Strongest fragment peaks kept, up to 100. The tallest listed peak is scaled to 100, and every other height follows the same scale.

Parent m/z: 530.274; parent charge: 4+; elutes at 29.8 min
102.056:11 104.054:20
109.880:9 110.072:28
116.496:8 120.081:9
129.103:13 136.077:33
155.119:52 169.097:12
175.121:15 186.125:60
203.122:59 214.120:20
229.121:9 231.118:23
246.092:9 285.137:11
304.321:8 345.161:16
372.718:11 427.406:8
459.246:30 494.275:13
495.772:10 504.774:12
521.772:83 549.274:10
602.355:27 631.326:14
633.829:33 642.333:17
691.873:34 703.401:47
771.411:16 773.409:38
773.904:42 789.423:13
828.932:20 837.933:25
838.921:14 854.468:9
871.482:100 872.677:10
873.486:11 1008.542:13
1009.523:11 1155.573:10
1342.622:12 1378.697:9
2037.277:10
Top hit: VMNVEYVQFHPTTLFHR (0.99)
Formula: C98H144N26O25S
Theoretical neutral mass: 2117.0517 Da
Explained intensity: 62%
Bonds covered: 10 of 16
Protein: L-aspartate oxidase (nadB, A0A4P6HL14)
Precursor neutral mass: 2117.067 Da
Marked peaks: 175.121 -> y1; 459.246 -> y3; 871.482 -> y7; 1008.542 -> y8; 504.774 -> y8++; 642.333 -> y10++; 691.873 -> y11++; 773.409 -> y12++; 837.933 -> y13++; 231.118 -> b2; 345.161 -> b3; 854.468 -> y7-NH3; 495.772 -> y8-H2O++; 633.829 -> y10-NH3++; 828.932 -> y13-H2O++; 203.122 -> a2; 186.125 -> int(NV-CO); 214.120 -> int(NV); 229.121 -> int(VE); 246.092 -> int(MN); 285.137 -> int(FH); 102.056 -> imm. E; 104.054 -> imm. M; 110.072 -> imm. H; 120.081 -> imm. F; 136.077 -> imm. Y; 773.904 -> y12++ 13C

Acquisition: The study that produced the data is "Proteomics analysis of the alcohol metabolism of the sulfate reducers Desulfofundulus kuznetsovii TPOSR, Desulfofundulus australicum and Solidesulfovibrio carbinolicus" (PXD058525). Sample details: material: cells; genotype: wild type; treatment: electron donor: ethanol; dose: 20 mM; medium: sulfate basal medium with cobalt and vitamin B12; time: mid-exponential phase. The protein sample was treated with trypsin for digestion. The mass spectrometer used was Orbitrap Exploris 480, with HCD as the fragmentation method.